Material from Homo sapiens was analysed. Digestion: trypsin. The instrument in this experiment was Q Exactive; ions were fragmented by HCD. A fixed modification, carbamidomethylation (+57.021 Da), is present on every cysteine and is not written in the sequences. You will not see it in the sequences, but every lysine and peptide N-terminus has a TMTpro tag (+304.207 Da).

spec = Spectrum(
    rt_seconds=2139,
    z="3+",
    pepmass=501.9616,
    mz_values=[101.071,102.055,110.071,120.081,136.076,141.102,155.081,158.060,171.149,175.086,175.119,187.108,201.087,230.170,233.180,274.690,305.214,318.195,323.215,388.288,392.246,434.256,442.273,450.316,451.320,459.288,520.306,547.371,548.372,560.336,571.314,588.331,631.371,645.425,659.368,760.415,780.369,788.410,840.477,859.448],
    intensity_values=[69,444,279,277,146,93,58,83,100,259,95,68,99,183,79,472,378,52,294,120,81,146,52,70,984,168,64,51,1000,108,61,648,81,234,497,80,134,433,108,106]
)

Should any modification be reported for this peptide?
No, none.

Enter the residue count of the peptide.
Residues: 9.

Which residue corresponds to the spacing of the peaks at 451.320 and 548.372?
The gap comes to 97.052. The residue that fits is proline (P), residue mass 97.053.

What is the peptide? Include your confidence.
PGEAEAPPK
Probability: 0.99
Next best: none

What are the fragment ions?
548.37 y2
451.32 y1
588.33 b3
659.37 b4
274.69 y2^2
102.06 immonium E
788.41 b5
305.21 intact tag
323.22 y3^2
645.43 y3
459.29 b2
560.34 a3
859.45 b6
201.09 internal EA
631.37 a4
760.42 a5

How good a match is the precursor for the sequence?
Theory gives m/z 501.9603; the error is then +2.6 ppm.

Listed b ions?
b2, b3, b4, b5 and b6.